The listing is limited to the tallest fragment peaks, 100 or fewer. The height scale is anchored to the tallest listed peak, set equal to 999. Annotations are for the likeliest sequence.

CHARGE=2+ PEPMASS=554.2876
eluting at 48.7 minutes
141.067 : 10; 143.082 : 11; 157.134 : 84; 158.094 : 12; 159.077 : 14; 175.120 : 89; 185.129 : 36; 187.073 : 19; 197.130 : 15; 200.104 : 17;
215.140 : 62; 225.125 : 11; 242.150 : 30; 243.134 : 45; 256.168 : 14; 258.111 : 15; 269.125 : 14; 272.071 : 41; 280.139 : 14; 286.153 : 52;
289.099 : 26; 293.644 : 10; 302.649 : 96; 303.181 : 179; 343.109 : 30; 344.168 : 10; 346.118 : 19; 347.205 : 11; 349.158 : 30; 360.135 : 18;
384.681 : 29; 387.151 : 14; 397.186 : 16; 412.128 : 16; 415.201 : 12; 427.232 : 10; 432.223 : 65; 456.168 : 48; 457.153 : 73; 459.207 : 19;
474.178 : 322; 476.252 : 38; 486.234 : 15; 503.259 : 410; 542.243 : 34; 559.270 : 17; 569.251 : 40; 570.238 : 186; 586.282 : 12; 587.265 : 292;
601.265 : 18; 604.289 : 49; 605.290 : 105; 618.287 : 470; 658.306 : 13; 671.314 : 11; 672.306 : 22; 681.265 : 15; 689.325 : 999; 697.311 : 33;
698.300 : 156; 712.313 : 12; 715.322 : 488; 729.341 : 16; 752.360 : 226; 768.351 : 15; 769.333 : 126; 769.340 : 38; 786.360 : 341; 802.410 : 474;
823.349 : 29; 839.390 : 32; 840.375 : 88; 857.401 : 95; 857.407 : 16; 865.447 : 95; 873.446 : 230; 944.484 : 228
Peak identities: 175.120 = y1; 347.205 = y3; 476.252 = y4; 605.290 = y5; 752.360 = y6; 865.447 = y7; 243.134 = b2; 158.094 = y1-NH3; 225.125 = b2-H2O; 215.140 = a2
Likeliest peptide: ELIFEETAR
Match probability: 0.80
Competing matches: anything else [0.20]
Neutral mass: 1106.561 Da

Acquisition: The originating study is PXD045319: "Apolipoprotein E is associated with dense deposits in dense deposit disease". This sample is of Homo sapiens origin. Experimental condition: material: laser-microdissected glomeruli (FFPE kidney biopsy); clinical group: C3 glomerulonephritis. Digestion: trypsin.